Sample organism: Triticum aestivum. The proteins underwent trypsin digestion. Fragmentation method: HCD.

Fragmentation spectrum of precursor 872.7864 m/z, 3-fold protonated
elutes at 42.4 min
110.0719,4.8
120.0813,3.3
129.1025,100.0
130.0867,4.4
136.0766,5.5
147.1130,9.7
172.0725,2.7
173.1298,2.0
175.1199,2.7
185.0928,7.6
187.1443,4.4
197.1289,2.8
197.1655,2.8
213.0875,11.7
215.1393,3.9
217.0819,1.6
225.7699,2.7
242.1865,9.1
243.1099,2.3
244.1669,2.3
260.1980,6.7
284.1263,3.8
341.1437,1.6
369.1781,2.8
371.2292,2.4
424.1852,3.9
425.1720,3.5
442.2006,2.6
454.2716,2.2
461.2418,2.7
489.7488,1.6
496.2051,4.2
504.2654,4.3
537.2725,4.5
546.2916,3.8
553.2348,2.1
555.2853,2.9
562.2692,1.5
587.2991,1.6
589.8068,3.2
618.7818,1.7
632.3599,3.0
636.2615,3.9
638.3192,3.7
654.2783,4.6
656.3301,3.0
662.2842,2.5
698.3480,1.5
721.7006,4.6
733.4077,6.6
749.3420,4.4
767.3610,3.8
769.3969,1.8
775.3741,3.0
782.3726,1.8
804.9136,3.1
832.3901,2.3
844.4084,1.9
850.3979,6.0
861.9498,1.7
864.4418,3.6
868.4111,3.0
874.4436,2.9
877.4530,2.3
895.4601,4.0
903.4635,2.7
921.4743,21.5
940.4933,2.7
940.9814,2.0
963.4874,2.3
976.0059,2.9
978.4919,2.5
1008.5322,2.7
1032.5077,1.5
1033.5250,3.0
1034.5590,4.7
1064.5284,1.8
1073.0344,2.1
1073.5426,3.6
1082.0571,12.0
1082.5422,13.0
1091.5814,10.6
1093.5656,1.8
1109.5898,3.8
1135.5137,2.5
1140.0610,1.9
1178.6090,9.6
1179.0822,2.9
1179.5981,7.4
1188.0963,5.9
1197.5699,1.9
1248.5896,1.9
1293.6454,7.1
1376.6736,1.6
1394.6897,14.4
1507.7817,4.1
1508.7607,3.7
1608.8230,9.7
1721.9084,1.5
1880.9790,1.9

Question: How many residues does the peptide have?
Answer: Length: 25 residues.

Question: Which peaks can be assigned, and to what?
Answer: y1-H2O 129.10 | y1-NH3 130.09 | y1 147.11 | int(PD-CO) 185.09 | int(TI-CO) 187.14 | int(TI-H2O) 197.13 | int(PD) 213.09 | int(TI) 215.14 | int(TD) 217.08 | b2 242.19 | y2 260.20 | int(PDA) 284.13 | y3-H2O 371.23 | b4 454.27 | y8^2 461.24 | int(PDPDA) 496.21 | y4 504.27 | y10^2 546.29 | b11^2 555.29 | y11^2 589.81 | y5 632.36 | y12-H2O^2 638.32 | y6 733.41 | y15^2 804.91 | y7 864.44 | b9-H2O 877.45 | b9 895.46 | y8-H2O 903.46 | y8 921.47 | y18^2 940.49 | y19^2 976.01 | b10 1008.53 | y20^2 1033.53 | y9 1034.56 | y21-H2O^2 1073.03 | y21-NH3^2 1073.54 | y21^2 1082.06 | y10 1091.58 | b11 1109.59 | y11 1178.61 | b23^2 1179.08 | y23^2 1188.10 | y12 1293.65 | y13-H2O 1376.67 | y13 1394.69 | y14 1507.78 | b15-NH3 1508.76 | y15 1608.82 | y16 1721.91

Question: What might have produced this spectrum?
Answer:
1. IKPDPDAGTITITDSGIGMTKDELK (secure)

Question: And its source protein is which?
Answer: Histidine kinase/HSP90-like ATPase domain-containing protein (CFC21_078041, A0A9R1HX63), residues 137 to 161 (not unique: other genes encoding it, 3).

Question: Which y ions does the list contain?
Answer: y1, y2, y4, y5, y6, y7, y8, y9, y10, y11, y12, y13, y14, y15, y16, y18, y19, y20, y21 and y23.